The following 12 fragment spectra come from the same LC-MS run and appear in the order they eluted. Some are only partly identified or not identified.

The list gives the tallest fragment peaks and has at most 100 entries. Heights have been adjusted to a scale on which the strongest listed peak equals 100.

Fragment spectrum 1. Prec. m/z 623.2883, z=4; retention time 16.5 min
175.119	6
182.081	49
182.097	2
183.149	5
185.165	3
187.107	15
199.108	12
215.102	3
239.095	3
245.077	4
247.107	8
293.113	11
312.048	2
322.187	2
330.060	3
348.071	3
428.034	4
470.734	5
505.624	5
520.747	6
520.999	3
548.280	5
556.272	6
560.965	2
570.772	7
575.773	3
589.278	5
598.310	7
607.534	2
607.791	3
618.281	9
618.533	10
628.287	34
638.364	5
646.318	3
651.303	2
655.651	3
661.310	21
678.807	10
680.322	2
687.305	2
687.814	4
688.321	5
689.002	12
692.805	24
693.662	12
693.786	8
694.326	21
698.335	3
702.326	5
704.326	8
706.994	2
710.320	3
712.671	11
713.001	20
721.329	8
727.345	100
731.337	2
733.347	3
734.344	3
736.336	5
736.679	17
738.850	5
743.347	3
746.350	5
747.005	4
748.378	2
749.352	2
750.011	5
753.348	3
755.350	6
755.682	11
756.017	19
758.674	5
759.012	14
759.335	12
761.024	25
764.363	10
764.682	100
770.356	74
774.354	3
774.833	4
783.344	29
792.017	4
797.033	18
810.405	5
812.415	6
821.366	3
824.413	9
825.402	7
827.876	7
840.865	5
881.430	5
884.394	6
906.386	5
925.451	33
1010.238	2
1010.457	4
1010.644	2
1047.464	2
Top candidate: not identified

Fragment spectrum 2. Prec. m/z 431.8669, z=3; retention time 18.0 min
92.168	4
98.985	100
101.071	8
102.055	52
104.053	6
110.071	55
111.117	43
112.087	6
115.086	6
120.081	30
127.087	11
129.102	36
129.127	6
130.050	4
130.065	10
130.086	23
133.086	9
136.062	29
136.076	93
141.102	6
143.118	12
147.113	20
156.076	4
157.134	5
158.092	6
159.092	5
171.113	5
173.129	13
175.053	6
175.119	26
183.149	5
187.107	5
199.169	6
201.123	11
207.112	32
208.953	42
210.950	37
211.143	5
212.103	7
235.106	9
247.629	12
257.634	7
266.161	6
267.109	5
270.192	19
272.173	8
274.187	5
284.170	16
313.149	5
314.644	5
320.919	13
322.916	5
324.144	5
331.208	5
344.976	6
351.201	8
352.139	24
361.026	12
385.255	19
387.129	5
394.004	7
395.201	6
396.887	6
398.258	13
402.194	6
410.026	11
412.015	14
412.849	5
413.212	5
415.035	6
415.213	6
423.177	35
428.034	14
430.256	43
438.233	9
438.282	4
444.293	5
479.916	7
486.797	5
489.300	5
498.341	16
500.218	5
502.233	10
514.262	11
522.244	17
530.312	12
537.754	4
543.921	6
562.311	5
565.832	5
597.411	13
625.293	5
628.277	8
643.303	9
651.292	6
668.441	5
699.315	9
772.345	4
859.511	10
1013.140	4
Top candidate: no reliable match

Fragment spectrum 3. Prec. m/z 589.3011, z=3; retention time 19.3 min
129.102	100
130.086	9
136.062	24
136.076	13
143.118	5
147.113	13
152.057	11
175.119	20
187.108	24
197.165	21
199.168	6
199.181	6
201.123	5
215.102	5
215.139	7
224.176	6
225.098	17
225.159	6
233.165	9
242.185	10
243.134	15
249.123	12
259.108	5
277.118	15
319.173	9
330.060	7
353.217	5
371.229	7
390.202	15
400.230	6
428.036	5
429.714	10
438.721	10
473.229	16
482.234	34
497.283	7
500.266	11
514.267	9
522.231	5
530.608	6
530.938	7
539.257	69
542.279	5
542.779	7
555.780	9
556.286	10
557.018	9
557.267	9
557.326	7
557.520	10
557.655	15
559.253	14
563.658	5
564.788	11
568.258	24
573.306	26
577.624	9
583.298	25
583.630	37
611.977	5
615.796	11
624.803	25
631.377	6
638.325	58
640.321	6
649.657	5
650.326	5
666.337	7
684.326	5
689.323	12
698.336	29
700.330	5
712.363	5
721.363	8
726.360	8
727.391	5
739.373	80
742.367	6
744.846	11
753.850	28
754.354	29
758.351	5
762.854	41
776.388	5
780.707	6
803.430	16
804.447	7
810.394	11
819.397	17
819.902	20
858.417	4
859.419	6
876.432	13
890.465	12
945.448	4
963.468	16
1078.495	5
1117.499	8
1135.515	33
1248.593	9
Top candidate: KIEFIGDSHTVGYGSR - 99%
Fragment matches: Y immonium = 136.08, y1 = 175.12, internal TV = 201.12, internal IE-CO = 215.14, b2-H2O = 224.18, internal SH = 225.10, b2-NH3 = 225.16, b2 = 242.19, internal IE = 243.13, internal EF-CO = 249.12, internal EF-H2O = 259.11, internal EF = 277.12, y3 = 319.17, b3-H2O = 353.22, b3 = 371.23, internal IEF = 390.20, y8-H2O(2+) = 429.71, y8(2+) = 438.72, y9-H2O(2+) = 473.23, y4 = 482.23, b9(2+) = 514.27, y5-NH3 = 522.23, y5 = 539.26, b10-H2O(2+) = 555.78, b10-H2O(2+)+i = 556.29, y11-H2O(2+) = 559.25, b10(2+) = 564.79, y11(2+) = 568.26, parent-H2O(3+) = 583.30, parent-NH3(3+) = 583.63, y12-H2O(2+) = 615.80, y12(2+) = 624.80, b5 = 631.38, y6 = 638.33, y13-H2O(2+) = 689.32, y13(2+) = 698.34, y7-H2O = 721.36, y7 = 739.37, y14-H2O(2+) = 753.85, y14-H2O(2+)+i = 754.35, y14(2+) = 762.85, b7 = 803.43, y15-H2O(2+) = 810.39, y15(2+) = 819.40, y15(2+)+i = 819.90, y8-H2O = 858.42, y8 = 876.43, b8 = 890.47, y9-H2O = 945.45, y9 = 963.47, y10 = 1078.50, y11-H2O = 1117.50, y11 = 1135.52, y12 = 1248.59

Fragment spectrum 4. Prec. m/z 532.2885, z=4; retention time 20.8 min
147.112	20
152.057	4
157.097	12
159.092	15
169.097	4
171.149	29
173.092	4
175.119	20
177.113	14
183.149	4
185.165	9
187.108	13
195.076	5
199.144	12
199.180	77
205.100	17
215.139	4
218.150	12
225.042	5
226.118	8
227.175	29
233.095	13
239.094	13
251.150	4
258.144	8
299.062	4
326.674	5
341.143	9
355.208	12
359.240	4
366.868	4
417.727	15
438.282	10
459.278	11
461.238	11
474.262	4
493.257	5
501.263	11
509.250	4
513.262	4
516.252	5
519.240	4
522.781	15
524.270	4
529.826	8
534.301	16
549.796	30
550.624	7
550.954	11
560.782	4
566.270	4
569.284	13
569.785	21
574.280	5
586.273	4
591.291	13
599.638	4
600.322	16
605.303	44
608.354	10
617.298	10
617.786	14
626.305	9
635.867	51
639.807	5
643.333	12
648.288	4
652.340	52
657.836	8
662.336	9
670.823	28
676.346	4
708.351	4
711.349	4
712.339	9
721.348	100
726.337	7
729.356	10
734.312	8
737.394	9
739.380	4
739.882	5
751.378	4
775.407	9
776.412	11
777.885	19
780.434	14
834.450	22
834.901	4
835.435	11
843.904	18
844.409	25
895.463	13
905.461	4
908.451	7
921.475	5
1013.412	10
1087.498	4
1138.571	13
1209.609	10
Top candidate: VVIKGEWDTPAQRLDAAEK - 80%
Fragment matches: y1 = 147.11, W immonium = 159.09, a2 = 171.15, b2 = 199.14, y2-H2O = 258.14, y10(3+) = 366.87, y10(2+) = 549.80, y11(2+) = 600.32, y17(3+) = 643.33, y12(2+) = 657.84, y18(3+) = 676.35, y15-H2O(2+) = 834.90, y15(2+) = 843.90, y15(2+)+i = 844.41

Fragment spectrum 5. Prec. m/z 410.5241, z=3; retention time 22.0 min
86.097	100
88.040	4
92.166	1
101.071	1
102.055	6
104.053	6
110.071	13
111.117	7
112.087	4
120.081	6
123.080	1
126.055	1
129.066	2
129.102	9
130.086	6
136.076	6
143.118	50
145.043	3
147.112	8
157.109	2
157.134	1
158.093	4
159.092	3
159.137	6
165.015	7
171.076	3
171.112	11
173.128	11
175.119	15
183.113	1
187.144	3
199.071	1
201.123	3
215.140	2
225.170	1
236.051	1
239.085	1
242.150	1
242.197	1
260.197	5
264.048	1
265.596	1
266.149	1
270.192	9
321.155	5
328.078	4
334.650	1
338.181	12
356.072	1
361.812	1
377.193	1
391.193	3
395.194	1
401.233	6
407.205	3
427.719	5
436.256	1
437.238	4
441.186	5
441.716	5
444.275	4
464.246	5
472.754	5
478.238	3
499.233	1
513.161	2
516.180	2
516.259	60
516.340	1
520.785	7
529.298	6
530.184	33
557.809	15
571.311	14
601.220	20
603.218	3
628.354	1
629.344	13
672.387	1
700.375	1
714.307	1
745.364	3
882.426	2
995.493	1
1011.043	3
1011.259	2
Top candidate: no confident match

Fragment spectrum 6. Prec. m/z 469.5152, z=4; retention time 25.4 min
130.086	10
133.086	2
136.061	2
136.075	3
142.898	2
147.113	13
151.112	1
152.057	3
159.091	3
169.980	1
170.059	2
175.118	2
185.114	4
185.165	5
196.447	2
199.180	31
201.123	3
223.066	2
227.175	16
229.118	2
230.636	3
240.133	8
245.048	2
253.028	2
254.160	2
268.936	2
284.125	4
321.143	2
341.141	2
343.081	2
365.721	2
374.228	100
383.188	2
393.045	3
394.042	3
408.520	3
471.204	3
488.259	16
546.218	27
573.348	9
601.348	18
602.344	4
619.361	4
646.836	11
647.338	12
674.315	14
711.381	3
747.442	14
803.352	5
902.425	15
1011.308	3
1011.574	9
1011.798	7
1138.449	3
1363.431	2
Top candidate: unassigned

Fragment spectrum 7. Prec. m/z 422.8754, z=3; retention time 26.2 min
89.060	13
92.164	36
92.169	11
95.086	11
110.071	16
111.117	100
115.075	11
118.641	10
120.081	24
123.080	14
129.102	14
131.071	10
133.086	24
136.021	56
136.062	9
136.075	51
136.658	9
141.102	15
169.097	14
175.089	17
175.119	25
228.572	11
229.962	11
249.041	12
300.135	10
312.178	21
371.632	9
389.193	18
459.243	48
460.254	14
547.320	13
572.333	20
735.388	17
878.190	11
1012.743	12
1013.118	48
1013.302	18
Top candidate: TPAMMYLFHR - 90%
Fragment matches: H immonium = 110.07, F immonium = 120.08, Y immonium = 136.08, y1 = 175.12, internal PAM = 300.14, y2 = 312.18, y9(3+) = 389.19, y3 = 459.24, y4 = 572.33, y5 = 735.39

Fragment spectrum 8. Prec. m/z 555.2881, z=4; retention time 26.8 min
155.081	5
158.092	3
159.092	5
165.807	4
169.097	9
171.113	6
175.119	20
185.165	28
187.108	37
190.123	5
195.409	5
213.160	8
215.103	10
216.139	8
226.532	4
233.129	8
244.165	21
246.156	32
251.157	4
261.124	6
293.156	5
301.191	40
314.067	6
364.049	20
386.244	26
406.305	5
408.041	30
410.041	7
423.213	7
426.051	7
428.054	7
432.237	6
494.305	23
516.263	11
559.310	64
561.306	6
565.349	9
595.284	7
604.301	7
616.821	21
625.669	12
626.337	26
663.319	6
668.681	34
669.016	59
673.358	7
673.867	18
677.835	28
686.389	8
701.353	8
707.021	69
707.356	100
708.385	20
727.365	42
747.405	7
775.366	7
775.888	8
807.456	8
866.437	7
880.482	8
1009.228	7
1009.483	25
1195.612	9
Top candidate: VDEMRELLDGVRYAPVEAR - 95%
Fragment matches: y1-NH3 = 158.09, y1 = 175.12, a2 = 187.11, b2 = 215.10, y2 = 246.16, y10(2+) = 559.31, y11(2+) = 616.82, y16(3+) = 625.67, y17(3+) = 668.68, y17(3+)+i = 669.02, y12(2+) = 673.36, y18(3+) = 707.02, b12(2+) = 707.36

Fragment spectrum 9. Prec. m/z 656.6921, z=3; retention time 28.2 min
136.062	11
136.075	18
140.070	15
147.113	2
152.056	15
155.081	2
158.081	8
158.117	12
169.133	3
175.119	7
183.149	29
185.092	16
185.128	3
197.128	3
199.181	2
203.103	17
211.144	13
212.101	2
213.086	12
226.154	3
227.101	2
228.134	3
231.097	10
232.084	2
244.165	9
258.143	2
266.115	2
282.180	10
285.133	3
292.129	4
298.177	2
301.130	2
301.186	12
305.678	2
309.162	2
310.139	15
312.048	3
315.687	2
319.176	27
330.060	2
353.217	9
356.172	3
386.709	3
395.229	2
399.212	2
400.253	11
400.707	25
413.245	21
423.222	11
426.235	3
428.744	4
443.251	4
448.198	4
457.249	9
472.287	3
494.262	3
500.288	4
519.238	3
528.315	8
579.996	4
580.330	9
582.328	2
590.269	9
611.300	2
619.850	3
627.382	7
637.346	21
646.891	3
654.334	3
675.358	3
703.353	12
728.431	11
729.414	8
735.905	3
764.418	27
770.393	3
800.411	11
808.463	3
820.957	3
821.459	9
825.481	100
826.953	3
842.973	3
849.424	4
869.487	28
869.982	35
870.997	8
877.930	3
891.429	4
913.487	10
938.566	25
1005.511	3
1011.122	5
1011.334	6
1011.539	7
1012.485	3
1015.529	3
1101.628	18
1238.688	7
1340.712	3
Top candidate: ETPLAAFHYLPTVQVGPK - 99%
Fragment matches: Y immonium = 136.08, y1 = 147.11, internal GP = 155.08, internal PL-CO = 183.15, internal LA = 185.13, a2 = 203.10, internal PL = 211.14, b2-H2O = 213.09, y2-H2O = 226.15, internal VQ = 228.13, b2 = 231.10, y2 = 244.17, internal PLA = 282.18, internal FH = 285.13, internal PTV = 298.18, internal HY = 301.13, y3 = 301.19, y6-NH3(2+) = 305.68, b3-H2O = 310.14, internal PLAA = 353.22, internal AFH = 356.17, y4 = 400.25, y8(2+) = 413.25, b4-H2O = 423.22, internal PTVQ = 426.24, internal FHY = 448.20, b5-H2O = 494.26, internal PLAAF = 500.29, internal AFHY = 519.24, y5 = 528.32, y16(3+) = 580.00, y16(3+)+i = 580.33, internal PTVQVG = 582.33, y11(2+) = 619.85, y6 = 627.38, internal PLAAFH = 637.35, y7 = 728.43, y14(2+) = 764.42, y8-NH3 = 808.46, y15(2+) = 820.96, y8 = 825.48, b8-H2O = 849.42, y16(2+) = 869.49, y16(2+)+i = 869.98, y9 = 938.57, b9-H2O = 1012.49, y10 = 1101.63, y11 = 1238.69

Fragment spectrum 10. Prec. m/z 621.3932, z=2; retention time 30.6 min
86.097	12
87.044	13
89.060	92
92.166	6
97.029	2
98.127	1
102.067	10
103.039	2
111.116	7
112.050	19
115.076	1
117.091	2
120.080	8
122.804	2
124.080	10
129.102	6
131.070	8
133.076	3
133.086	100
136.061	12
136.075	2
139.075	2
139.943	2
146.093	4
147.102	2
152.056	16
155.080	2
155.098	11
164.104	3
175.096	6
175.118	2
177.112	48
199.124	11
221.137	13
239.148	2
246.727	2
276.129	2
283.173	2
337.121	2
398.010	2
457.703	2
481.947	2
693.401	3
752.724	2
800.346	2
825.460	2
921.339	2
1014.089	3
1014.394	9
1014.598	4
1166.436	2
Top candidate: no peptide assigned

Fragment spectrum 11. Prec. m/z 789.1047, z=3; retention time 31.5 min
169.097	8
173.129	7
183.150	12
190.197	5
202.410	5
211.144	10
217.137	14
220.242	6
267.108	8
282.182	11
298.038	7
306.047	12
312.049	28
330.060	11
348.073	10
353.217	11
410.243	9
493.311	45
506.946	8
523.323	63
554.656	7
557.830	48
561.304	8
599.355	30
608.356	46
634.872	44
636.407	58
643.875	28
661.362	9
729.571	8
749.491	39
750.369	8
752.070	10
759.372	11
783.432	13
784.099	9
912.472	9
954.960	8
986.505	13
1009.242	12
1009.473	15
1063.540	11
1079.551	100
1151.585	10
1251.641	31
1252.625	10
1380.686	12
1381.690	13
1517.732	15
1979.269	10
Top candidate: no peptide assigned

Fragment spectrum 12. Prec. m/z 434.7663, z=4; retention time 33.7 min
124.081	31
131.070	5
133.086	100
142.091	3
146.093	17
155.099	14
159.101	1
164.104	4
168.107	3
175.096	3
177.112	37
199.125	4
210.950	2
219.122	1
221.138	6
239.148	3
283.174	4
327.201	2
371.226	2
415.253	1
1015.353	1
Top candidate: unassigned

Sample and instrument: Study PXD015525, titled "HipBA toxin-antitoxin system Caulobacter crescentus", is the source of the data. The sample comes from Caulobacter vibrioides NA1000. Sample details: strain: NA1000; material: cells; genotype: wild type; time: exponential phase; medium: PYE; extract: SCX fraction, IMAC phosphopeptide enrichment. Protease: trypsin. Acquired on Q Exactive with HCD.